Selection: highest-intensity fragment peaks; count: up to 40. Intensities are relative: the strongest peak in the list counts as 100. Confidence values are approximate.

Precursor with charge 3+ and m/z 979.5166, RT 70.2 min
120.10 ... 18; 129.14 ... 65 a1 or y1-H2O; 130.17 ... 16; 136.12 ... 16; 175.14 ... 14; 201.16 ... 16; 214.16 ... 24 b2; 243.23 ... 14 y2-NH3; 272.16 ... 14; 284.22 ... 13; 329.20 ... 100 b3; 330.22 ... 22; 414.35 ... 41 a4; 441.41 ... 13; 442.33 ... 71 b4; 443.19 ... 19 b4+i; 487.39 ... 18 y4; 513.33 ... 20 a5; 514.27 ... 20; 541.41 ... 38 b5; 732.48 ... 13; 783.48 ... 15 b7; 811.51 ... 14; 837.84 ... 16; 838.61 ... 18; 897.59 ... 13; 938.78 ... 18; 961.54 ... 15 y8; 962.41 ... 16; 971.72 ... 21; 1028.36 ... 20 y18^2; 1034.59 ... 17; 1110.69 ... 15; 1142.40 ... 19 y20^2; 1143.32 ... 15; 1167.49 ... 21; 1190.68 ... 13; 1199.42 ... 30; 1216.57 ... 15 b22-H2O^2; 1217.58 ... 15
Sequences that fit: {"(cam)-VGDIVIEVNGQNVETLTHM(ox)EVVNLIK": "weak"}

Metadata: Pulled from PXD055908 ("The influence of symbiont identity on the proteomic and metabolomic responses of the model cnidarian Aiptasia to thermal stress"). The sample derives from Exaiptasia diaphana. Digestion was done with trypsin. The peptide ions were fragmented by HCD; the mass spectrometer was Orbitrap Fusion Lumos. Expect fragment mass errors of up to 0.5 m/z.